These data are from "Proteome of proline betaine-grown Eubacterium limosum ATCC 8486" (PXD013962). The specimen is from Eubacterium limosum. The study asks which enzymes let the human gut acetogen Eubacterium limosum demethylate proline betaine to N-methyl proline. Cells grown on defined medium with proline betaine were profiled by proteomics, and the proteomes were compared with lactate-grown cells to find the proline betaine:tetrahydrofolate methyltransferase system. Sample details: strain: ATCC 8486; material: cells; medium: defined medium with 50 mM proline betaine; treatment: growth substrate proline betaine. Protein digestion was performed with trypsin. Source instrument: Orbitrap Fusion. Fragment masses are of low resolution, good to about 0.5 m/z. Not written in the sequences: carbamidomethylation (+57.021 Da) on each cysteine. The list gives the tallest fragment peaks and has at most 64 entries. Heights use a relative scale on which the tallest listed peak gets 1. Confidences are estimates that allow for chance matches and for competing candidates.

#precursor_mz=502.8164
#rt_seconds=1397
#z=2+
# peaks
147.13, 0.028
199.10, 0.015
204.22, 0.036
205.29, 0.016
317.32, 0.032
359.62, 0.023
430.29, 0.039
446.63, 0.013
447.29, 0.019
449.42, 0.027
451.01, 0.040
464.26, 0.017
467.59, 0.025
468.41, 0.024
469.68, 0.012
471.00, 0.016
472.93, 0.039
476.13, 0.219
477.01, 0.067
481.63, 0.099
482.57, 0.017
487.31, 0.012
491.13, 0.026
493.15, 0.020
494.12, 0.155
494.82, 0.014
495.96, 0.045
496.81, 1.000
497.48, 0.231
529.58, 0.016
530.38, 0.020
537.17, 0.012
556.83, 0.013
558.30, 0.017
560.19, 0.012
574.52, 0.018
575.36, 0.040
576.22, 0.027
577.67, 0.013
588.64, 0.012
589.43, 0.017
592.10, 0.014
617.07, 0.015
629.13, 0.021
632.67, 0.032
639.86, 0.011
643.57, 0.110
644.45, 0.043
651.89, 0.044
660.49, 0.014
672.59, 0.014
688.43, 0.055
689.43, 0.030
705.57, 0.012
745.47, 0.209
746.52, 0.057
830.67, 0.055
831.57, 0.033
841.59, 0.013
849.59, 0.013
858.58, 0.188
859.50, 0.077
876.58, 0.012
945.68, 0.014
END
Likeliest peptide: RVYGVLGIK
Estimated confidence: very strong, 99%
Modifications: none | Calculated mass: 1003.6179 Da | Precursor error: +0.4 ppm | Cleavages seen: 5 of 8 | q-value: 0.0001 | Measured neutral mass: 1003.618 Da | Stretches of unproven order: R1-G4
Annotated peaks: y1 (147.13) | y3 (317.32) | y4 (430.29) | b4 (476.13) | b4 M+1 (477.01) | parent-H2O(2+) (494.12) | b5 (575.36) | b6 (688.43) | b6 M+1 (689.43) | b7 (745.47) | b7 M+1 (746.52) | b8 (858.58) | b8 M+1 (859.50)